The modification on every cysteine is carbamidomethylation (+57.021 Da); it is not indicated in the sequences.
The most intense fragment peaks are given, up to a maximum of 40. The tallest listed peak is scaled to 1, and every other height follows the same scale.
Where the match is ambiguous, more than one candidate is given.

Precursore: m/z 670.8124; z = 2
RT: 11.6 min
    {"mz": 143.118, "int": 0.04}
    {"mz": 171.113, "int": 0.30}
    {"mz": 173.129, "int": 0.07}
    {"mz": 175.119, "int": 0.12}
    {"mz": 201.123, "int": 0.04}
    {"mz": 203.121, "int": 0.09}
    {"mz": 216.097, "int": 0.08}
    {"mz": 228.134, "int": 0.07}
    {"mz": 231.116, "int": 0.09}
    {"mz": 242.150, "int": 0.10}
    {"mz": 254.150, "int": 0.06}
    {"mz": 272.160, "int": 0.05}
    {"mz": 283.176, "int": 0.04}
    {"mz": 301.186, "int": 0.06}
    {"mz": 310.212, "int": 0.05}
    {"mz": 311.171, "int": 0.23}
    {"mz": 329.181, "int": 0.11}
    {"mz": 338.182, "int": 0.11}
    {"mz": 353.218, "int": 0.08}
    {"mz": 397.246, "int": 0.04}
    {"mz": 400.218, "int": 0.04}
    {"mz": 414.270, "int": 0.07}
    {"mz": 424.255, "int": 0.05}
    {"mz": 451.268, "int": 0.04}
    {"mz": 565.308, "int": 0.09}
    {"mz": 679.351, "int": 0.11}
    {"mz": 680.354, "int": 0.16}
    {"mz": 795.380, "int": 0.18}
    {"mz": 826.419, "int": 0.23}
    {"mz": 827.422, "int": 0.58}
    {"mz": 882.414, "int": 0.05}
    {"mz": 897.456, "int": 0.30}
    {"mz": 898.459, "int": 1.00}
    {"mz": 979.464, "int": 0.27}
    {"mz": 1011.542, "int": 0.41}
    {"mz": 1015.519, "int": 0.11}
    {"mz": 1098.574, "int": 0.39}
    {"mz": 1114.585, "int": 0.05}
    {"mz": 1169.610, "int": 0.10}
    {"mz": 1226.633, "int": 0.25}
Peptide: VMMPSPASSMFR
Assignment confidence: 0.90
Alternatives: nothing close
Formula: C57H93N15O16S3; Calculated monoisotopic mass: 1339.6087 Da; Explained intensity: 12%; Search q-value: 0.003; Measured neutral mass: 1339.610 Da; Order taken from the database: V1-M2, P6-F11
Ion assignments:
mz,ion
175.119,y1
203.121,a2
231.116,b2
795.380,y7
882.414,y8
979.464,y9

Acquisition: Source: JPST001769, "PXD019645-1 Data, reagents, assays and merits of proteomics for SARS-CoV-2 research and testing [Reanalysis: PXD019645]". The peptides result from digestion with trypsin. The measurements were made on Orbitrap Fusion Lumos.